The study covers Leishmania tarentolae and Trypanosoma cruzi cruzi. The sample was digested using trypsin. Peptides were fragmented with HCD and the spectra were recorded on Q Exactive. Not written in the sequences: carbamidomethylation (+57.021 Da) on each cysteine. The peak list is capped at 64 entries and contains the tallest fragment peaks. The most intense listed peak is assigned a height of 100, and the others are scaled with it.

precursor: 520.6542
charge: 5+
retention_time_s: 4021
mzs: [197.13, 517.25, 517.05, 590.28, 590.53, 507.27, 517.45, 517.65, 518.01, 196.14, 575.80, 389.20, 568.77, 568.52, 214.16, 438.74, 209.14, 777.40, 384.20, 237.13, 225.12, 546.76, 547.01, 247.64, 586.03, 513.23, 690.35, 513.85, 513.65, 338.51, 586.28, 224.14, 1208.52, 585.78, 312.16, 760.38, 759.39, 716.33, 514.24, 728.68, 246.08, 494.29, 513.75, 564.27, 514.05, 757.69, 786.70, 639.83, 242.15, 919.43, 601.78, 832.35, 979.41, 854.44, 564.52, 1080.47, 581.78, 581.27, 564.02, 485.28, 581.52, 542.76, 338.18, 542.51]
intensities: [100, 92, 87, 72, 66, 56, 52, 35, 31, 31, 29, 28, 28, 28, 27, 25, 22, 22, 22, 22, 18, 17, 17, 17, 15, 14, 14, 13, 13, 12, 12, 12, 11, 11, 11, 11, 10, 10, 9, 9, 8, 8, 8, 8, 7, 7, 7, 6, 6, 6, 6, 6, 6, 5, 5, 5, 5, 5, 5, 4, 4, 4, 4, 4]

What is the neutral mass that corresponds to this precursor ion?
Using (m/z − 1.00728) × 5, the mass is 2598.235 Da.

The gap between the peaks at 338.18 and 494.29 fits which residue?
The two peaks differ by 156.11; this matches arginine (R), residue mass 156.10.

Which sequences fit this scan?
QLSSDGEREAFTQHHVPADRYR [0.99]

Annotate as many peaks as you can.
197.13 internal VP, 517.25 prec-NH3^5, 517.05 prec-H2O^5, 507.27 y8^2, 517.45 prec-NH3^5+i, 517.65 prec-NH3^5+2i, 575.80 y9^2, 389.20 y6^2, 214.16 a2, 438.74 y7^2, 209.14 internal HV-CO, 777.40 y6, 384.20 y9^3, 237.13 internal HV, 225.12 b2-NH3, 247.64 y3^2, 513.23 b5-H2O, 690.35 y11^2, 338.51 y8^3, 224.14 b2-H2O, 312.16 b3-NH3, 760.38 y6-NH3, 759.39 y6-H2O, 716.33 b13-H2O^2, 514.24 internal FTQH, 728.68 y18^3, 494.29 y3, 757.69 y19^3, 786.70 y20^3, 639.83 y10^2, 242.15 b2, 601.78 b11-H2O^2, 338.18 y2